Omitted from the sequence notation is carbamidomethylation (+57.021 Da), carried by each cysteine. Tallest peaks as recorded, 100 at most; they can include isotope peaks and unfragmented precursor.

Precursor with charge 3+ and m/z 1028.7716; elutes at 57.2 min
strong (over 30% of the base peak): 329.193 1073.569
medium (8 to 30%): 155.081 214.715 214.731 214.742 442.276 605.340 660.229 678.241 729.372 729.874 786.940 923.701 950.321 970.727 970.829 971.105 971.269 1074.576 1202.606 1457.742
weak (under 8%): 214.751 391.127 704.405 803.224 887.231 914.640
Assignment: TCETGEPM(+15.99)EAETCDPGTEGPSQVYLPGR
Assignment confidence: 0.90
Modifications: oxidation on M8; Molecular formula: C125H194N34O51S3; Error: +4.4 ppm; Bond coverage: 9 of 27; Protein match: Glutamate-rich WD repeat-containing protein 1 (Grwd1, Q810D6); Order not shown by the fragments: T1-E3, T4-E6, P7-D14, P15-T17, G19-Q22, P26-R28
Assignments:
329.19 → y3
442.28 → y4
605.34 → y5
704.41 → y6
1073.57 → y10
1202.61 → y11
1457.74 → y14
729.37 → y14++
391.13 → b3
678.24 → b6
660.23 → b6-H2O
155.08 → int(PG)
729.87 → y14++ iso1
1074.58 → y10 iso1

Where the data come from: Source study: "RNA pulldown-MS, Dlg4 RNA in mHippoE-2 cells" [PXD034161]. Sample organism: Mus musculus. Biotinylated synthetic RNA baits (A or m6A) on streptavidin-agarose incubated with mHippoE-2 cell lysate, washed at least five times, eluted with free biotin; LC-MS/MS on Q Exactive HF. Experimental condition: strain: mHippoE-2; material: hippocampal cell line lysate; extract: RNA pulldown, streptavidin-agarose, biotin elution. Proteins were proteolysed with trypsin. The instrument used was Q Exactive HF.